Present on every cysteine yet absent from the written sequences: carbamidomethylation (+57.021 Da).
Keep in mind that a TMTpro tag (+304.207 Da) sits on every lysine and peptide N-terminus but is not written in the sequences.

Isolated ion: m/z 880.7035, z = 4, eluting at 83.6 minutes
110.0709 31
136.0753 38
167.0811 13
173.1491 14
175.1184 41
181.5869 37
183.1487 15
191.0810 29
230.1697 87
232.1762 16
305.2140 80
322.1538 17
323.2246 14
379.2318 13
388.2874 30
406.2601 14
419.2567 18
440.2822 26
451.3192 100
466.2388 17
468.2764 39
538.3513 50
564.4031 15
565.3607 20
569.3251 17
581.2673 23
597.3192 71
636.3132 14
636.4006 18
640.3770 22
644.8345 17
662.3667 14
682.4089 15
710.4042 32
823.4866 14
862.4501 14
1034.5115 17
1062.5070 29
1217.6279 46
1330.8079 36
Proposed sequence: VEEANKAEEN(+0.98)GSEALMTLDDQANK
Probability: 0.85
Alternatives: -
Molecular formula: C129[13C]21H246N32[15N]6O55S
Calculated monoisotopic mass: 3518.7868 Da
Bonds covered: 7 of 23
Protein: Disabled homolog 2 (Dab2, P98078)
Protein positions: 182-205
Organism: Mus musculus
Order not shown by the fragments: V1-E3, A4-K6, A7-N10, G11-A14, L15-Q21
Fragment matches: 305.2140 intact tag, 451.3192 y1, 565.3607 y2, 636.4006 y3, 640.3770 b6++, 662.3667 b3, 862.4501 b10++, 1034.5115 b14++

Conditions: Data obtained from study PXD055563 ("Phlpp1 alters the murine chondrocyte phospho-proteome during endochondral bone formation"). In terms of species, the sample is from Mus musculus. Recorded for this sample: material: chondrocytes; extract: total protein (unenriched); fraction: 02. Peptides were produced with trypsin as the protease. The mass spectrometer used for acquisition was Orbitrap Fusion Lumos.